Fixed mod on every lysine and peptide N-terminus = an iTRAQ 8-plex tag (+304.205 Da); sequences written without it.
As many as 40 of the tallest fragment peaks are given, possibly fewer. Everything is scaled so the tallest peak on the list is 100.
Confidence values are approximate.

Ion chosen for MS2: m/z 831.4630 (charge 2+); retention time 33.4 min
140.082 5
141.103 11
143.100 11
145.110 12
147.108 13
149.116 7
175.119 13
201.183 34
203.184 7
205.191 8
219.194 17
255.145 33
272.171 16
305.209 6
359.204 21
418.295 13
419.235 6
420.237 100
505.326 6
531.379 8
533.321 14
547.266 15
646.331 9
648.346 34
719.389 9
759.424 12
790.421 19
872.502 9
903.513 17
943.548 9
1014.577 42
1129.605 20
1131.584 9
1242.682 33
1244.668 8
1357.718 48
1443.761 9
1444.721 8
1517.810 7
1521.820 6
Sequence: DIDAAILVGSMPR, favoured, 70% / DLDAAILVGSMPR, outside chance, 30%
I/L variants: identical fragment masses.
Assigned peaks for the leading candidate:
175.119 y1
255.145 y2-NH3
272.171 y2
420.237 b1
505.326 a2
533.321 b2
547.266 y5
646.331 y6
648.346 b3
719.389 b4
759.424 y7
790.421 b5
872.502 y8
903.513 b6
943.548 y9
1014.577 y10
1129.605 y11
1242.682 y12

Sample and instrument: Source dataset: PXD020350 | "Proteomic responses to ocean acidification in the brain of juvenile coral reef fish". Organism(s): Acanthochromis polyacanthus. Sample details: material: whole brain; time: juvenile, 5 weeks old; extract: protein, tryptic peptides, SCX fractionated; mixed channels: control and elevated CO2 (short-term, long-term, inter-generational) for sensitive and tolerant parental phenotypes. Enzymatic digestion was performed using trypsin. These spectra were measured on Q Exactive HF.